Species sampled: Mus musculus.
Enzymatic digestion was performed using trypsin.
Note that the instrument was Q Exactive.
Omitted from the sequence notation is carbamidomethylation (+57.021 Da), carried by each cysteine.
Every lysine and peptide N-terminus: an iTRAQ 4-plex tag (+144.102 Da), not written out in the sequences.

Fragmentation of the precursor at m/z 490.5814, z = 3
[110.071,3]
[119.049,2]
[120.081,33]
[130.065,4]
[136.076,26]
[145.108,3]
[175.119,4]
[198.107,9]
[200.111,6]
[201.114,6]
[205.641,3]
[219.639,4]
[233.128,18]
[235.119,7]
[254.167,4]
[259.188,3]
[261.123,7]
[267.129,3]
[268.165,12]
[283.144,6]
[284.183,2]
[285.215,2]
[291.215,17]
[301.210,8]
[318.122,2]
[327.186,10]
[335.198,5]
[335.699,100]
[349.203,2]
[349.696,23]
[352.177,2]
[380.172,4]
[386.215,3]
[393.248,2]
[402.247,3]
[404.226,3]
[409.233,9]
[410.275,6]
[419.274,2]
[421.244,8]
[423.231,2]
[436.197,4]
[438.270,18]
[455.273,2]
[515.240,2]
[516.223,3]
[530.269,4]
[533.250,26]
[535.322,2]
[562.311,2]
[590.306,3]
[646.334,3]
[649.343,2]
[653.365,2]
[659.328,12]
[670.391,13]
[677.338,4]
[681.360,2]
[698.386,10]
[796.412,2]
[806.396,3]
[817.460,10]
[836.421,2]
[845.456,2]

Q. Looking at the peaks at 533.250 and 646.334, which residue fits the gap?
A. The distance between the peaks is 113.084, which fits the residue mass of leucine or isoleucine (L/I), 113.084.

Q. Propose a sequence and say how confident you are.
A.
1) TGTWSFLPTCR 99%

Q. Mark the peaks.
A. 120.081 [imm. F], 145.108 [cleaved tag], 175.119 [y1], 267.129 [y4^2], 318.122 [y2-NH3], 386.215 [b3-H2O], 404.226 [b3], 436.197 [y3], 515.240 [y4-H2O], 516.223 [y4-NH3], 533.250 [y4], 562.311 [a4], 590.306 [b4], 646.334 [y5], 649.343 [a5], 659.328 [b5-H2O], 677.338 [b5], 806.396 [b6-H2O]

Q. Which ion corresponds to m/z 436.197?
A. Ion: y3. m/z: 436.197. Corresponds to the last 3 residues (TCR), charge 1+.

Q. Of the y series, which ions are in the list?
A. y1, y3, y4 and y5.